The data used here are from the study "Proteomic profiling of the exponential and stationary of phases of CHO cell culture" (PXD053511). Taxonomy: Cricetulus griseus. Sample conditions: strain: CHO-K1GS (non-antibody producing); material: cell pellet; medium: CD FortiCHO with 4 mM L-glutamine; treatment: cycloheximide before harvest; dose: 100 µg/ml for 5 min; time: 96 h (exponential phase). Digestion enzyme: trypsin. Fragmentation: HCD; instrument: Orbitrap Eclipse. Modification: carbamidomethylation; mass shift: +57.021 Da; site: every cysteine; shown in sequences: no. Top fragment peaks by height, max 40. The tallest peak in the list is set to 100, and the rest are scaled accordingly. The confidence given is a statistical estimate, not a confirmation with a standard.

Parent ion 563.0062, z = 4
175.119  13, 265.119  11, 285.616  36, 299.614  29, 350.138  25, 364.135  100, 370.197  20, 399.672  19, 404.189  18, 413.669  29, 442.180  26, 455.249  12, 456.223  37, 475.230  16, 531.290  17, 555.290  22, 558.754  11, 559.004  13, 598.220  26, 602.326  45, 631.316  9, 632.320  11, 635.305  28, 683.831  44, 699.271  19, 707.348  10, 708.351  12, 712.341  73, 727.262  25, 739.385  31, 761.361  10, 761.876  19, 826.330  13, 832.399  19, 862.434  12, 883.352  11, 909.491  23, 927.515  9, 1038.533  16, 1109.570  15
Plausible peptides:
#1 HYCHEVGPCAEGLHAQVER, probability 0.99
Theoretical neutral mass: 2247.9902 Da
Measured neutral mass: 2247.996 Da
Explained peaks:
mz,ion
364.135,b5 2+
712.341,y13 2+
602.326,y5
683.831,y12 2+
456.223,y12 3+
739.385,y6
413.669,b6 2+
299.614,b4 2+
635.305,y11 2+
598.220,b4
442.180,b7 2+
727.262,b5
909.491,y8
555.290,y10 2+
370.197,y6 2+
699.271,b12 2+
761.876,y14 2+
531.290,y4
1038.533,y9
475.230,y13 3+
1109.570,y10
826.330,b6
175.119,y1
559.004,parent-NH3 4+ 13C
455.249,y8 2+
883.352,b7
558.754,parent-NH3 4+